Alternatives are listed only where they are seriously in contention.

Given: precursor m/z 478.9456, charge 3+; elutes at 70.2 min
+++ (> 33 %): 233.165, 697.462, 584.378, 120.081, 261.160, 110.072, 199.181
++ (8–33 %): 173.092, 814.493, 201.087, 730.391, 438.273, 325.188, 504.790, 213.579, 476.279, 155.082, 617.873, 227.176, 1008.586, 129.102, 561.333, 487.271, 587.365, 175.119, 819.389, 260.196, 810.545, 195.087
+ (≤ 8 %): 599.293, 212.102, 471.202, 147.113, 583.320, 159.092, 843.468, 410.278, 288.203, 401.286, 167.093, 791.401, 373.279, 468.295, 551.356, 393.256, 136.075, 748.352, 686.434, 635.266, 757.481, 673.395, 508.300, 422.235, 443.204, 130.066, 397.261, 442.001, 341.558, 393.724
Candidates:
  AELLGHGAVWLLR (99%)
Elemental formula: C67H107N19O16
Monoisotopic mass: 1433.8143 Da
Bonds covered: 10 of 12
Observed mass: 1433.815 Da
What each peak is:
  175.119 y1+
  288.203 y2+
  401.286 y3+
  587.365 y4+
  686.434 y5+
  814.493 y7+
  476.279 y8++
  504.790 y9++
  561.333 y10++
  617.873 y11++
  201.087 b2+
  673.395 y12-H2O++
  173.092 a2+
  110.072 Imm-H
  159.092 Imm-W

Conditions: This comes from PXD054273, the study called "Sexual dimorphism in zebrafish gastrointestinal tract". The sample analysed here came from Danio rerio. Recorded for this sample: material: gastrointestinal tract. The sample was digested using trypsin. Instrument and fragmentation method: Q Exactive HF, HCD.